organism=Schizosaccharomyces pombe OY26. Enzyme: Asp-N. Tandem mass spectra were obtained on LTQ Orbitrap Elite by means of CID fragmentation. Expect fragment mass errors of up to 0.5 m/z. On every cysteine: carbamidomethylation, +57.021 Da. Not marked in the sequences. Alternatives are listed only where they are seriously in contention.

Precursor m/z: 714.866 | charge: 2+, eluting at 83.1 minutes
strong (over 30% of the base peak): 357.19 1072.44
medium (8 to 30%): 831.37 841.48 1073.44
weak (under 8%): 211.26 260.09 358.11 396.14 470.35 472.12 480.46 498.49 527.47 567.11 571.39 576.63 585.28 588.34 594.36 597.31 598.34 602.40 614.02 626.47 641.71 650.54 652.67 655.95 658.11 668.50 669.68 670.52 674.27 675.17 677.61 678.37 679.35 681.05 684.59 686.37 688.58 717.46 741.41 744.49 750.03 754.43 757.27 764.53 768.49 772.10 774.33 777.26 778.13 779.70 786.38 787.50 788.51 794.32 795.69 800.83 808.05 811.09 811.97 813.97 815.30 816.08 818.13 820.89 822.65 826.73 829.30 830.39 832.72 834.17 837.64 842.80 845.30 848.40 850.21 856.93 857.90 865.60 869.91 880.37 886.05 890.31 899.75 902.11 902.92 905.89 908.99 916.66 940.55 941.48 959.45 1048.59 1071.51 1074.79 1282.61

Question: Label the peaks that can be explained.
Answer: y3+ 357.19; b4+ 358.11; y4+ 470.35; b6+ 588.34; y6+ 598.34; y7+ 754.43; b8+ 831.37; y8+ 841.48; y9+ 940.55; b10+ 959.45; y10+ 1071.51; b11+ 1072.44; b11+ 13C 1073.44; b13+ 1282.61

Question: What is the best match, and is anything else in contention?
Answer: DGNAMVSRAGLPLQ 0.99

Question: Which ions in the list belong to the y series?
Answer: y3, y4, y6, y7, y8, y9 and y10.

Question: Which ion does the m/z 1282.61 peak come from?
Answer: What appears at m/z 1282.61 is b13+, namely the first 13 residues (DGNAMVSRAGLPL), charge 1+.

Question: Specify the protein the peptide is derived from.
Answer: Probable succinate dehydrogenase [ubiquinone] flavoprotein subunit, mitochondrial (sdh1, Q9UTJ7), residues 268 to 281.